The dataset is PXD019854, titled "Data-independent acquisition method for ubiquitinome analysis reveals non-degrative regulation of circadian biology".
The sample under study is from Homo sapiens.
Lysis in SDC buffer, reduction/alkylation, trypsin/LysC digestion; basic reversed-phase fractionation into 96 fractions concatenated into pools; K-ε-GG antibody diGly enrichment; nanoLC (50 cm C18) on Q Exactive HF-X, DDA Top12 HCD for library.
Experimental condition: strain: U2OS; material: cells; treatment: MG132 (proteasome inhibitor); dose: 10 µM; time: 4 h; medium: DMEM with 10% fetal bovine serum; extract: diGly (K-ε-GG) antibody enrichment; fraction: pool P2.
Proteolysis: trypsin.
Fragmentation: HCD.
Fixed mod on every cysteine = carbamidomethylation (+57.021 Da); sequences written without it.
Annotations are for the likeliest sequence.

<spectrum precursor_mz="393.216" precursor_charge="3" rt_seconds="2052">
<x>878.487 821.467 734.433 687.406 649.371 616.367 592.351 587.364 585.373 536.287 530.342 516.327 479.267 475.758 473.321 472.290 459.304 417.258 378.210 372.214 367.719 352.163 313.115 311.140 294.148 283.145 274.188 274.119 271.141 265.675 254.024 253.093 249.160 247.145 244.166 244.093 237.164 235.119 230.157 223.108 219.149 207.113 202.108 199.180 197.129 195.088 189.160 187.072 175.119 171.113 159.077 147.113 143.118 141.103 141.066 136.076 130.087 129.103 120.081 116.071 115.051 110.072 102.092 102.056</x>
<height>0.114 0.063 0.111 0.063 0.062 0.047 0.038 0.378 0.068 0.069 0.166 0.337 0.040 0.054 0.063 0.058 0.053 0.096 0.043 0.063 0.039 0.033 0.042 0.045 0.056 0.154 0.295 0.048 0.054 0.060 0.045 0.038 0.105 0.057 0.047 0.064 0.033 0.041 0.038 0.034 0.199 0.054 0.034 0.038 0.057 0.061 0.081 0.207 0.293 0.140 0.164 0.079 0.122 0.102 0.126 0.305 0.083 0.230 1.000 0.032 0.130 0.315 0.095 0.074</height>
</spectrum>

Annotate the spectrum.
y1 +R 175.119
y2 +V 274.188
y3 +K[+114.0429] 516.327
y4 +A 587.364
y5 +F 734.433
y5++ 367.719
y6 +S 821.467
y7 +G 878.487
b2 +LG 171.113
a2 143.118
GEG internal 244.093
immonium E 102.056
immonium F 120.081

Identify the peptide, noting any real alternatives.
LGEGSFAK[+114.0429]VR (confidence 0.99)

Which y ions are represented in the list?
y1, y2, y3, y4, y5, y6 and y7.

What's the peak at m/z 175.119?
Ion: y1. m/z: 175.119. Corresponds to the last residue (R), charge 1+.

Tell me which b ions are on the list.
b2.

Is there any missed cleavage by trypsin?
None.